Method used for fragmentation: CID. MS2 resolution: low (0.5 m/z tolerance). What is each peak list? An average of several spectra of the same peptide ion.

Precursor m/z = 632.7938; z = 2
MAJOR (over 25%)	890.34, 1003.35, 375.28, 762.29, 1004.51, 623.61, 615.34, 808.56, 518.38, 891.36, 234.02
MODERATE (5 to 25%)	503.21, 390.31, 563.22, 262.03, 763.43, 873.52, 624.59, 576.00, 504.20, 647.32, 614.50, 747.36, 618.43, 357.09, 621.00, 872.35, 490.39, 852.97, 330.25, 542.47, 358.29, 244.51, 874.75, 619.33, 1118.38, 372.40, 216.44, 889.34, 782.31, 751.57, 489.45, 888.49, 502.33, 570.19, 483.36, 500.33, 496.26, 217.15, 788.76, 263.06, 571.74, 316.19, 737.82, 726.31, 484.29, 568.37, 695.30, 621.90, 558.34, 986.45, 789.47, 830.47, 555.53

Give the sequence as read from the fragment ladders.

The neutral mass calculated from the precursor m/z 632.7938 and charge 2+ is 1263.573 Da.

y ladder, read from the C-terminal end, beginning with water plus a proton (19.018):
y 390.31: +371.29 = an unassigned stretch
y 518.38: +128.07 = K/Q
y 647.32: +128.94 = E
y 762.29: +114.97 = D
y 890.34: +128.05 = K/Q
y 1003.35: +113.01 = L/I
From: last y ion; to: whole peptide (MH+); difference: 261.23 = perhaps F + N, or M(+15.99) + N (order unknown)

The b series is read from the N-terminus and starts from a proton (1.007):
b 375.28: +374.27 = an unassigned stretch
b 503.21: +127.93 = K/Q
b 618.43: +115.22 = D
b 747.36: +128.93 = E
b 1118.38: +371.02 = an unassigned stretch
Taking water and the last b ion from MH+ leaves 128.19 = K/Q

From b 1118.38, y 390.31 and the neutral mass: 243.10 = perhaps D + K/Q, or E + N, or G + W, or R + S (order unknown)

So far the sequence reads {261.23}L(K/Q)DE(K/Q){243.10}(K/Q), with masses in place of the unread parts. Any L could be I.

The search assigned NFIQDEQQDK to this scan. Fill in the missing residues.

NF weighs 261.111, for the gap of 261.23.
QD weighs 243.086, for the gap of 243.10.
Peptide mass: 1263.573 Da (calculated).

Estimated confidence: confident, 99%
Annotation: 234.02 (a(2)) | 262.03 (y(2) or b(2)) | 357.09 (b(3)-H2O) | 375.28 (b(3)) | 390.31 (y(3)) | 500.33 (y(4)-H2O) | 502.33 (y(8) 2+) | 503.21 (b(4)) | 518.38 (y(4)) | 576.00 (y(9) 2+) | 618.43 (b(5)) | 623.61 (parent-H2O 2+) | 647.32 (y(5)) | 747.36 (b(6)) | 762.29 (y(6)) | 763.43 (y(6) isotope) | 872.35 (y(7)-H2O) | 890.34 (y(7)) | 891.36 (y(7) isotope) | 1003.35 (y(8)) | 1004.51 (y(8) isotope) | 1118.38 (b(9))